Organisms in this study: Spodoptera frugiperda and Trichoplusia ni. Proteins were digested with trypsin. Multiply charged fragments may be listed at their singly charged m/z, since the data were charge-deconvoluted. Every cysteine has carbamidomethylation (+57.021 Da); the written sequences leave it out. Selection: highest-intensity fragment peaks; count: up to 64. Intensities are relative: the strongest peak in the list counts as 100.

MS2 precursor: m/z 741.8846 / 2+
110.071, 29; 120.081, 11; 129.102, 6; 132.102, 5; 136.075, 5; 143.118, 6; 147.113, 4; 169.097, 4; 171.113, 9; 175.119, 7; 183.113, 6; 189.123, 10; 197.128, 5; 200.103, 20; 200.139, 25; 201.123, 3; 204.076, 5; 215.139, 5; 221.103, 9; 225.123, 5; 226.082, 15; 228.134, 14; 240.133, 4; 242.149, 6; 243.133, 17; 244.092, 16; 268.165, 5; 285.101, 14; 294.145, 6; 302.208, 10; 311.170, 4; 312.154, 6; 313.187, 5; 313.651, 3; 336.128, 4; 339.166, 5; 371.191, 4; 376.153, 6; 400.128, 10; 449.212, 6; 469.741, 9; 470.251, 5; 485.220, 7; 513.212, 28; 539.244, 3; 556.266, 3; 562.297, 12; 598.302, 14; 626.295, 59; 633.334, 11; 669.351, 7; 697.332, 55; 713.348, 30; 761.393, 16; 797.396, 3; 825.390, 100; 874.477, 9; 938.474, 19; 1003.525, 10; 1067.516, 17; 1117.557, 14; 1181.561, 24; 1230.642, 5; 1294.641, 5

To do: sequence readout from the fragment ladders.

Precursor m/z 741.8846 at 2+ works out to 1481.755 Da neutral mass.

y ions, from the C-terminus, starting at water plus a proton (19.018):
y1 132.102: +113.084 = L/I
y2 189.123: +57.021 = G
y3 302.208: +113.085 = L/I
Spacing between the final y ion and MH+: 1180.55 = residues not identified by this step

Stepping through the b ions from the N-terminus, beginning from a proton (1.007):
b2 285.101: +284.094 = a gap that could be H + M(+15.99)
b3 400.128: +115.027 = D
b4 513.212: +113.084 = L/I
b5 626.295: +113.083 = L/I
b6 697.332: +71.037 = A
b7 825.390: +128.058 = Q
b8 938.474: +113.084 = L/I
b9 1067.516: +129.042 = E
b10 1181.561: +114.045 = N
b11 1294.641: +113.080 = L/I
Difference between MH+ less water and the last b ion: 170.11 = a gap that could be A + V, or G + L/I

From these steps alone: <gap 284.094>DLLAQLENLGL. I and L are not distinguished.

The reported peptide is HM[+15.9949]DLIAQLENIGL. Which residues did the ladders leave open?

HM[+15.9949] weighs 284.094, for the gap of 284.094.
Calculated mass 1481.755 Da; observed 1481.755 Da.

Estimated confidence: 0.99
Peak assignments: imm(H) at 110.07 | y1 at 132.10 | y2-H2O at 171.11 | y2 at 189.12 | int. AQ at 200.10 | int. NI-CO at 200.14 | int. LE-CO at 215.14 | b2-CH4SO at 221.10 | int. LE-H2O at 225.12 | int. EN-H2O at 226.08 | int. NI at 228.13 | int. QL at 242.15 | int. LE at 243.13 | int. EN at 244.09 | b2 at 285.10 | y3 at 302.21 | int. IAQ at 313.19 | b3-CH4SO at 336.13 | int. QLE at 371.19 | int. M[+15.9949]DL at 376.15 | b3 at 400.13 | b4-CH4SO at 449.21 | b8²⁺ at 469.74 | a4 at 485.22 | b4 at 513.21 | b5-CH4SO at 562.30 | a5 at 598.30 | b5 at 626.30 | b6-CH4SO at 633.33 | b6 at 697.33 | b7-CH4SO at 761.39 | a7 at 797.40 | b7 at 825.39 | b8-CH4SO at 874.48 | b8 at 938.47 | b9-CH4SO at 1003.53 | b9 at 1067.52 | b10-CH4SO at 1117.56 | b10 at 1181.56 | b11-CH4SO at 1230.64 | b11 at 1294.64